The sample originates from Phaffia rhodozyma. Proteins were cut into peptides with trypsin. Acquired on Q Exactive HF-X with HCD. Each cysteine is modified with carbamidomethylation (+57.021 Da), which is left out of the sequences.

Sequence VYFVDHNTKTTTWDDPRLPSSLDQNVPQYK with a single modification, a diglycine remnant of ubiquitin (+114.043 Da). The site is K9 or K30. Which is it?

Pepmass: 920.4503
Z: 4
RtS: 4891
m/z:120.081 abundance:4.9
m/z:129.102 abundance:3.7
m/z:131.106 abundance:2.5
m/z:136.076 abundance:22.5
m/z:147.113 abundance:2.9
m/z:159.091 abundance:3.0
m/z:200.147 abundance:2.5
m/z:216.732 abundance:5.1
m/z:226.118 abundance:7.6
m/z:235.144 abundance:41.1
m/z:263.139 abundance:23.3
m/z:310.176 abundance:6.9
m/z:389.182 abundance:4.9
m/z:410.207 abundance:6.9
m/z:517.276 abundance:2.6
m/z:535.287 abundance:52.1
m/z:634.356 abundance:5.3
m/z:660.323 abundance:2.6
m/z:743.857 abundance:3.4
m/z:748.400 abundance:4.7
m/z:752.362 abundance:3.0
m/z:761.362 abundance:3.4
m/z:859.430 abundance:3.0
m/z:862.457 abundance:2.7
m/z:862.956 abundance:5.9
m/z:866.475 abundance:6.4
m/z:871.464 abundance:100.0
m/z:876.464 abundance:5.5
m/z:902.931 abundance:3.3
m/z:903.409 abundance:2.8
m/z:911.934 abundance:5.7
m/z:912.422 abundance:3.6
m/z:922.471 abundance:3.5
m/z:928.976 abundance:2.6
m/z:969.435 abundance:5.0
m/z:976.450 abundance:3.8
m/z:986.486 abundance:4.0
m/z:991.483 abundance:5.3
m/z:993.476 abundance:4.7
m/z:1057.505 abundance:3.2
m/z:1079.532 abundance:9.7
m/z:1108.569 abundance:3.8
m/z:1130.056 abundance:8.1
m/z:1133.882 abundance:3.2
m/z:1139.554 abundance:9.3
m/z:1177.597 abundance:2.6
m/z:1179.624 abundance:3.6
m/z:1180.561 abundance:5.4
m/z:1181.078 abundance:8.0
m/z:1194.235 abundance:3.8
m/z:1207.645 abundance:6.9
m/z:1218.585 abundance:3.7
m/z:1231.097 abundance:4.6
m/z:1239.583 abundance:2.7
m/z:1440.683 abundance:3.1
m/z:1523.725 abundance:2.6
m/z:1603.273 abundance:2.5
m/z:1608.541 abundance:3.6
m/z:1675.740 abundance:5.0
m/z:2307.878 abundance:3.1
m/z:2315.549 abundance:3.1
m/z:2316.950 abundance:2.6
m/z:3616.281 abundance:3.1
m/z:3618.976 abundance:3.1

The peptide is VYFVDHNTK[+114.0429]TTTWDDPRLPSSLDQNVPQYK, with the modification on K9. ion(s): y(4) at 535.287, y(18)²⁺ at 1079.532 and y(19)²⁺ at 1130.056 | fits: K9 | does not fit: K30.

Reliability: 99%
Peaks accounted for:
147.113 → y(1) +K
310.176 → y(2) +Y
535.287 → y(4) +PQ
634.356 → y(5) +V
748.400 → y(6) +N
876.464 → y(7) +Q
991.483 → y(8) +D
871.464 → y(15)²⁺
928.976 → y(16)²⁺ +D
986.486 → y(17)²⁺ +D
1079.532 → y(18)²⁺ +W
1130.056 → y(19)²⁺ +T
1231.097 → y(21)²⁺ +TT
1057.505 → y(26)³⁺
1139.554 → y(28)³⁺ +FV
263.139 → b(2) +VY
410.207 → b(3) +F
761.362 → b(6) +VDH
976.450 → b(8) +NT
1218.585 → b(9) +K[+114.0429]
660.323 → b(10)²⁺ +T
969.435 → b(15)²⁺
129.102 → y(1)-H2O
517.276 → y(4)-H2O
859.430 → y(7)-NH3
862.457 → y(15)-H2O²⁺
862.956 → y(15)-NH3²⁺
752.362 → b(12)-H2O²⁺
903.409 → b(14)-NH3²⁺
235.144 → a(2)
226.118 → internal-PQ
389.182 → internal-TTW
120.081 → imm(F)
136.076 → imm(Y)
159.091 → imm(W)